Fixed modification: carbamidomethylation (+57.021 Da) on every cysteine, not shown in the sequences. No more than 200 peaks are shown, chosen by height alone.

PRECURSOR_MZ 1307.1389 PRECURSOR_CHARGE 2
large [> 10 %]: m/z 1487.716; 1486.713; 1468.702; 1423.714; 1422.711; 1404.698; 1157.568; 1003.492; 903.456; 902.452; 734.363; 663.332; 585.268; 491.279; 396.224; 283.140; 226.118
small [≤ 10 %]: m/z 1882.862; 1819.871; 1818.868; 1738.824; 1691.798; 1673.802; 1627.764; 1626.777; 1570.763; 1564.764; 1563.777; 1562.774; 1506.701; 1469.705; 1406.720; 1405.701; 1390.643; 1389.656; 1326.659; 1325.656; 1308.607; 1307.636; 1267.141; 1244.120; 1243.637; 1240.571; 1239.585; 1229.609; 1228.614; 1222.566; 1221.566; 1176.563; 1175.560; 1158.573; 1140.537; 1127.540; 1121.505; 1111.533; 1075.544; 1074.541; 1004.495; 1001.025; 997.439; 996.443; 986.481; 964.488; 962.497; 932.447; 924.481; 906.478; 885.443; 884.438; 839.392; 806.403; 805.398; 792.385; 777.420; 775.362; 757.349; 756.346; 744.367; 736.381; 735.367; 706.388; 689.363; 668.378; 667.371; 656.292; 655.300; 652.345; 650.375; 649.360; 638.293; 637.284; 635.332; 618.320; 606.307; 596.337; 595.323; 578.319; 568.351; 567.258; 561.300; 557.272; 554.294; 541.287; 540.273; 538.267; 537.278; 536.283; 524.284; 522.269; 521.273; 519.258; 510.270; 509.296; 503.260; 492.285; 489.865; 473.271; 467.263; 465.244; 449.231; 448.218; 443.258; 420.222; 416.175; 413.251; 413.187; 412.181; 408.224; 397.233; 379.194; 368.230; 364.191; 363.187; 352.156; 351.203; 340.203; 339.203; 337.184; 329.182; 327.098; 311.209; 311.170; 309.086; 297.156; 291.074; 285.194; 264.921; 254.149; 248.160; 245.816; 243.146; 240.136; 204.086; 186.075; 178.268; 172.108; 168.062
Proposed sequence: ASLGPQLGAQGM[+15.9949]PPAM[+15.9949]ATPAAGDKDTK
Posterior probability: 0.65
Could also be: ASIGPQLGAQGM[+15.9949]PPAM[+15.9949]ATPAAGDKDTK (0.30)
Peak assignments for the first candidate:
902.45 → y(9)
1422.71 → y(15)-CH4SO
1486.71 → y(15)
1423.71 → y(15)-CH4SO 13C
1487.72 → y(15) 13C
734.36 → y(7)
663.33 → y(6)
491.28 → y(4)
226.12 → PQ internal
396.22 → LGPQ internal
1003.49 → y(10)
1157.57 → y(12)-CH4SO
585.27 → PPAM[+15.9949]AT internal
903.46 → y(9) 13C
283.14 → GPQ internal
1468.70 → y(15)-H2O
884.44 → y(9)-H2O
1074.54 → y(11)
1325.66 → y(14)-CH4SO
1221.57 → y(12)
667.37 → b(7)
1228.61 → y(13)-CH4SO
536.28 → b(6)-H2O
805.40 → y(8)
363.19 → y(3)
339.20 → PQL internal
1004.50 → y(10) 13C
540.27 → PAAGDK internal
1326.66 → y(14)-CH4SO 13C
412.18 → PAAGD internal
986.48 → y(10)-NH3
554.29 → b(6)
706.39 → b(8)-H2O
1389.66 → y(14)
649.36 → b(7)-H2O
906.48 → b(10)-NH3
1626.78 → y(17)-CH4SO
248.16 → y(2)
311.17 → b(4)-H2O
329.18 → b(4)
1127.54 → b(12)
408.22 → b(5)-H2O
416.18 → GDKD internal
885.44 → y(9)-H2O 13C
1075.54 → y(11) 13C
777.42 → b(9)-H2O
962.50 → b(11)-H2O
1469.71 → y(15)-H2O 13C
735.37 → y(7) 13C
297.16 → PAAG internal
606.31 → y(5)
473.27 → y(4)-H2O
413.19 → PAAGD internal 13C
1158.57 → y(12)-CH4SO 13C
254.15 → b(3)-H2O
668.38 → b(7) 13C
1222.57 → y(12) 13C
340.20 → PQL internal 13C
1229.61 → y(13)-CH4SO 13C
806.40 → y(8) 13C
492.29 → y(4) 13C
364.19 → y(3) 13C

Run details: Experimental condition: organism: Cuerna striata; material: spermatostyles (pooled from several males); extract: SDS-PAGE gel slice, in-gel tryptic digest; fraction: gel slice 2. Digested with trypsin. Acquisition instrument: Orbitrap Fusion Lumos.